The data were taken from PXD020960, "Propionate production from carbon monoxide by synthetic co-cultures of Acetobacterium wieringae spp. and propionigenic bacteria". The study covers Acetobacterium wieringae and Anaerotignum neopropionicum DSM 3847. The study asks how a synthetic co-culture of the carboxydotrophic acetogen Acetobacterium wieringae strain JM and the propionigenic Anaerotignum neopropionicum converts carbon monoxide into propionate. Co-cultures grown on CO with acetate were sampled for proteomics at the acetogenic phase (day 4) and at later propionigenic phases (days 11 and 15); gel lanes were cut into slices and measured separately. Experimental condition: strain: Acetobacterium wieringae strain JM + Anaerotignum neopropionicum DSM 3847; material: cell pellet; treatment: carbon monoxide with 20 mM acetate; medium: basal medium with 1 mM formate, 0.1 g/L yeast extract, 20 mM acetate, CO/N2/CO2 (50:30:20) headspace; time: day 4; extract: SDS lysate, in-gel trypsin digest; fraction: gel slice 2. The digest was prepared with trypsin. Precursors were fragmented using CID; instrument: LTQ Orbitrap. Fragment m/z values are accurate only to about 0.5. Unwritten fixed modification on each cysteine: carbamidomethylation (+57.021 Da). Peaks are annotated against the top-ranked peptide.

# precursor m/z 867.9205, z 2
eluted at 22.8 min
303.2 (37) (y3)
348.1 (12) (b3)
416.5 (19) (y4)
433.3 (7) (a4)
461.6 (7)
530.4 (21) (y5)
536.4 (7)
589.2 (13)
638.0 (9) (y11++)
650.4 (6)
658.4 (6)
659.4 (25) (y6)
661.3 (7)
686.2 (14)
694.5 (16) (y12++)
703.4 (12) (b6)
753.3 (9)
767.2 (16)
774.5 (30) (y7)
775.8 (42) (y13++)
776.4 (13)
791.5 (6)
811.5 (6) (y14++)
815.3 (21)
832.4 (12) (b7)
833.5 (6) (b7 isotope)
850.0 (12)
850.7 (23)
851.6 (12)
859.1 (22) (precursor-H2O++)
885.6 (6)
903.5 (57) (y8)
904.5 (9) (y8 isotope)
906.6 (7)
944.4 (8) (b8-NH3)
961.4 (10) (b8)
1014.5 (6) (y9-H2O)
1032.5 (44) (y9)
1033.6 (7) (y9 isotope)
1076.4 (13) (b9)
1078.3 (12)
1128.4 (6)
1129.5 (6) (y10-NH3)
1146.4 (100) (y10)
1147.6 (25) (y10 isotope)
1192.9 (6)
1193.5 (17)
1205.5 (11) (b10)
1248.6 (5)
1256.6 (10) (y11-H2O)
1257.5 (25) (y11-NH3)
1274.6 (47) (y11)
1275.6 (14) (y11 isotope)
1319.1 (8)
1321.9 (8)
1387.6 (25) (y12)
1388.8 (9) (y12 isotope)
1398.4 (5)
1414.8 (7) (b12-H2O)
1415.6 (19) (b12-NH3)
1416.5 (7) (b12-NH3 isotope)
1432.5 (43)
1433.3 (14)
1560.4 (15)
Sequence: IAYLQNEEDENIGAR
ID confidence: secure, 99%
Close rivals: none found
Mods: none; Molecular formula: C73H115N21O28; Calculated mass: 1733.8220 Da; Mass error: +2.5 ppm; Explained intensity: 69%; Bond coverage: 12 of 14; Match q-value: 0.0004; Protein's organism: Acetobacterium wieringae; Observed mass: 1733.826 Da; Order not shown by the fragments: G13-R15